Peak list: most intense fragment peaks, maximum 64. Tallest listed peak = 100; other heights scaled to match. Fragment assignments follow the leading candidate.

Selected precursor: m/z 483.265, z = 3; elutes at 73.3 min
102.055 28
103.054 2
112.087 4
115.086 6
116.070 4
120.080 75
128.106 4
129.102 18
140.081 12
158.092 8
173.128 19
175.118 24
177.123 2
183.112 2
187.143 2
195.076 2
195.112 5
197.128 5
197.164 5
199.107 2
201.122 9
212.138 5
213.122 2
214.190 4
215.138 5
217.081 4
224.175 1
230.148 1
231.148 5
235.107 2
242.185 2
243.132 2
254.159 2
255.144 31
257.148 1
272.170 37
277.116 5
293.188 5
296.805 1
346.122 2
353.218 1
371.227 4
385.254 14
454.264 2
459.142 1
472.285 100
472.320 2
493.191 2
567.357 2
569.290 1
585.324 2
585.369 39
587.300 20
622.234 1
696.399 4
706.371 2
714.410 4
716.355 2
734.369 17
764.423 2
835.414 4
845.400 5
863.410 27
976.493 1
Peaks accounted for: y1 +R at 175.118; y2 +P at 272.170; y3 +I at 385.254; y4 +S at 472.285; y5 +I at 585.369; y5^2 at 293.188; y6 +E at 714.410; b2 +KI at 242.185; b3 +E at 371.227; b5 +TD at 587.300; b6 +F at 734.369; b7 +E at 863.410; b8 +I at 976.493; y1-NH3 at 158.092; y2-H2O at 254.159; y2-NH3 at 255.144; y5-H2O at 567.357; y6-H2O at 696.399; b2-H2O at 224.175; b3-H2O at 353.218; b4-H2O at 454.264; b5-H2O at 569.290; b6-H2O at 716.355; b7-H2O at 845.400; a2 at 214.190; a6 at 706.371; a7 at 835.414; internal IS-CO at 173.128; internal IS-H2O at 183.112; internal IS at 201.122; internal IE-CO at 215.138; internal TD at 217.081; internal IE at 243.132; internal FE at 277.116; internal ETD at 346.122; internal ETDF at 493.191; imm(E) at 102.055; imm(R-NH3) at 112.087; imm(F) at 120.080
Call: KIETDFEISIPR [99%]
Chemical formula: C65H106N16O21
Calculated mass: 1446.7718 Da
Backbone bonds with an ion: 9 of 11
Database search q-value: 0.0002
Observed mass: 1446.773 Da

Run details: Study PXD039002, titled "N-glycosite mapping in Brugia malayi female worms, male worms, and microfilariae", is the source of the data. The sample material stems from Brugia malayi. The protease used was trypsin. These are HCD spectra acquired on Q Exactive.